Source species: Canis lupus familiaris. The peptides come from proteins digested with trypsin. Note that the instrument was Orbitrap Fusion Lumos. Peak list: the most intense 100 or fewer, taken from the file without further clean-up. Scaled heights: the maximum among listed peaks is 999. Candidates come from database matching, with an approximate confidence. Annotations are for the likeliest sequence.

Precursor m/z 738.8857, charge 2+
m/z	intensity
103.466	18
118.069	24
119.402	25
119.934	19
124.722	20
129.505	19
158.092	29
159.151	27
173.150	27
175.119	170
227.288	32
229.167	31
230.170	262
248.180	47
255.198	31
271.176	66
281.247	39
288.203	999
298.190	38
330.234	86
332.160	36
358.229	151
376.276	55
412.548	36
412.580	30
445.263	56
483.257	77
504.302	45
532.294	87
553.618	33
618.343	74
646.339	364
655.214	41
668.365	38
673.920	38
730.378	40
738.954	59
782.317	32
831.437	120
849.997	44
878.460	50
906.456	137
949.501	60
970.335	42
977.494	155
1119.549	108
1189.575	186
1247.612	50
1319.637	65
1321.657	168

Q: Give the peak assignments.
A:
- y(1)-NH3+, 158.092
- y(1)+, 175.119
- tag ion, 230.170
- y(2)-NH3+, 271.176
- y(2)+, 288.203
- a(1)+, 330.234
- int. PYA, 332.160
- b(1)+, 358.229
- b(2)+, 445.263
- y(4)-NH3+, 483.257
- a(3)+, 504.302
- b(3)+, 532.294
- a(4)+, 618.343
- b(4)+, 646.339
- precursor-NH3++, 730.378
- y(7)+, 831.437
- a(6)+, 878.460
- b(6)+, 906.456
- a(7)+, 949.501
- b(7)+, 977.494
- y(10)+, 1119.549
- b(9)+, 1189.575

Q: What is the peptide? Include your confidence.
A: (tmt)-QSSNPYAPDIR
How sure: confident, 99%
Close rivals: none in contention

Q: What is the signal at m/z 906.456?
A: Ion b(6)+ is the peak at m/z 906.456: the first 6 residues (QSSNPY), charge 1+.